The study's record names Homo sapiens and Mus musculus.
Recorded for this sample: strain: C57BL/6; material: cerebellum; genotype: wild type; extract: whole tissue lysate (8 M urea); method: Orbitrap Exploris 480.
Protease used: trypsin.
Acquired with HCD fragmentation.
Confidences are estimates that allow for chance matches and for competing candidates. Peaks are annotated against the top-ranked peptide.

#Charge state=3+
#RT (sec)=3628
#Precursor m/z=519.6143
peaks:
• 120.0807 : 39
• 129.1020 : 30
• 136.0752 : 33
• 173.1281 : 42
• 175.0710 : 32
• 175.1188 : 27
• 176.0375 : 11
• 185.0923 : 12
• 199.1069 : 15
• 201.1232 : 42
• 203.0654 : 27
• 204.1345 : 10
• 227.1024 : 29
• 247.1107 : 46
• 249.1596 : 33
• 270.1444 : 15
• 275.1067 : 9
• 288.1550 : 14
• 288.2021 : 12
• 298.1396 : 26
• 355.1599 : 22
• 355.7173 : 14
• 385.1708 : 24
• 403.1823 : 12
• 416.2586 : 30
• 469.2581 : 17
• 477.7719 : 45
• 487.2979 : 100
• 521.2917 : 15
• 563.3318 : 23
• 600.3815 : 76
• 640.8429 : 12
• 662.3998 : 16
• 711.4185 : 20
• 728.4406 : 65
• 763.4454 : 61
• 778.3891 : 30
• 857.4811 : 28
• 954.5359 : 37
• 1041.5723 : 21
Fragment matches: 175.1188 y1, 288.2021 y2, 416.2586 y3, 487.2979 y4, 600.3815 y5, 728.4406 y6, 857.4811 y7, 954.5359 y8, 477.7719 y8^2, 1041.5723 y9, 521.2917 y9^2, 203.0654 b2, 403.1823 b4, 711.4185 y6-NH3, 469.2581 y8-NH3^2, 298.1396 b3-H2O, 385.1708 b4-H2O, 175.0710 a2, 288.1550 a3, 173.1281 internal SI-CO, 185.0923 internal SP, 199.1069 internal PE-CO, 201.1232 internal SI, 227.1024 internal PE, 355.1599 internal PEQ
Possible sequences:
#1 DSISLSPEQLAQLR [0.99]
PTMs: none
Elemental formula: C66H113N19O24
Bond coverage: 11 of 13
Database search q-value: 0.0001
Source protein: Carbonic anhydrase 1 (Ca1, P13634)
Observed mass: 1555.821 Da
Order taken from the database: D1-S2, I3-S4